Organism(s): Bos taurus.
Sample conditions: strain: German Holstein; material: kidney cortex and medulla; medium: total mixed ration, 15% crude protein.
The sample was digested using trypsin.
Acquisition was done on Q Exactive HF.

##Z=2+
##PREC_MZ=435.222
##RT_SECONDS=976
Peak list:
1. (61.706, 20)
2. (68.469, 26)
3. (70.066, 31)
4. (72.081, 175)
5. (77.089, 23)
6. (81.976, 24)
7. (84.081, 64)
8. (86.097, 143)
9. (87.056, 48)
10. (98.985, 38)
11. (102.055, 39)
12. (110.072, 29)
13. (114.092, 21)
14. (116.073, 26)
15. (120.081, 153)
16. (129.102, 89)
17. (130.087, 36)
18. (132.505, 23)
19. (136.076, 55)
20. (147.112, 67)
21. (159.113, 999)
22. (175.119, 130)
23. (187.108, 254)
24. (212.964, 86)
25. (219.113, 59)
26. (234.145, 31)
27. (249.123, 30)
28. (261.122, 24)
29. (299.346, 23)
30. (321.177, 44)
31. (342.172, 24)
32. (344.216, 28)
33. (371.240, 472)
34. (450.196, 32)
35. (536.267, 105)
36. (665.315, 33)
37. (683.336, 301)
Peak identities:
immonium V 72.081
immonium K-17 84.081
immonium N 87.056
immonium F 120.081
y1-18 129.102
y1-17 130.087
y1 147.112
a2 159.113
b2 187.108
y2 234.145
int FT 249.123
y3 321.177
y6^2 342.172
int FTNS 450.196
y5 536.267
y6 683.336
Interpretation: SVFTNSSK (0.99)
Modified residues: none | Molecular formula: C37H60N10O14 | Calculated monoisotopic mass: 868.4290 Da | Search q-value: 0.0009 | Order not fixed by the main ion series: S1-V2, T4-N5